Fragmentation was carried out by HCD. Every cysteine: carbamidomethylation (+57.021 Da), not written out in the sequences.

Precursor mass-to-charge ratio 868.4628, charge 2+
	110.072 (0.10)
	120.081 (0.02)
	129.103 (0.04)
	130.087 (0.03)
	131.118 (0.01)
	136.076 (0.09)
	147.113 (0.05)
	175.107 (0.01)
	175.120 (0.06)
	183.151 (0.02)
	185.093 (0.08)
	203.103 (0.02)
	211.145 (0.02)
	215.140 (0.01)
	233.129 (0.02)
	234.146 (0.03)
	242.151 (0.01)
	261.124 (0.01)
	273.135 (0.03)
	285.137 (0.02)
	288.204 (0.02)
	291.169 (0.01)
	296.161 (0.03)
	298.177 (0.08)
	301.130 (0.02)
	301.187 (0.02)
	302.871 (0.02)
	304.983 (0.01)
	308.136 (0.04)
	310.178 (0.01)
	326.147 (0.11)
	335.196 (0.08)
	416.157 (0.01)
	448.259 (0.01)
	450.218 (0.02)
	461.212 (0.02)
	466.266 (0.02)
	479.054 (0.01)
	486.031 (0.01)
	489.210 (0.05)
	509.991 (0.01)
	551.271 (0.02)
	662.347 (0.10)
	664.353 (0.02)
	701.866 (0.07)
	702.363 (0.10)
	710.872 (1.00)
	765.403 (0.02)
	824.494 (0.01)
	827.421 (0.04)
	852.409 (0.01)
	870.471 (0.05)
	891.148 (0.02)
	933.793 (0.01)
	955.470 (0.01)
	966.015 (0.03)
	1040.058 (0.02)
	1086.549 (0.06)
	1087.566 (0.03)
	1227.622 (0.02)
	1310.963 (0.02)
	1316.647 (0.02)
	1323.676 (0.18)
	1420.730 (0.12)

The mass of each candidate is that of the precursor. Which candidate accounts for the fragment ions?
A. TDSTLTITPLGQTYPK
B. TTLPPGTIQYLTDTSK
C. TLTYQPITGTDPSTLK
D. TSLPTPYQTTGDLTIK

B

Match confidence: 0.99
Peak identities: 147.11 = y(1) | 234.15 = y(2) | 335.20 = y(3) | 450.22 = y(4) | 551.27 = y(5) | 664.35 = y(6) | 827.42 = y(7) | 955.47 = y(8) | 1323.68 = y(12) | 662.35 = y(12)++ | 1420.73 = y(13) | 710.87 = y(13)++ | 203.10 = b(2) | 129.10 = y(1)-H2O | 130.09 = y(1)-NH3 | 701.87 = y(13)-H2O++ | 702.36 = y(13)-NH3++ | 185.09 = b(2)-H2O | 298.18 = b(3)-H2O | 175.11 = a(2) | 183.15 = int LP-CO | 211.15 = int LP | 215.14 = int TL | 242.15 = int IQ | 466.27 = int PPGTI | 136.08 = imm. Y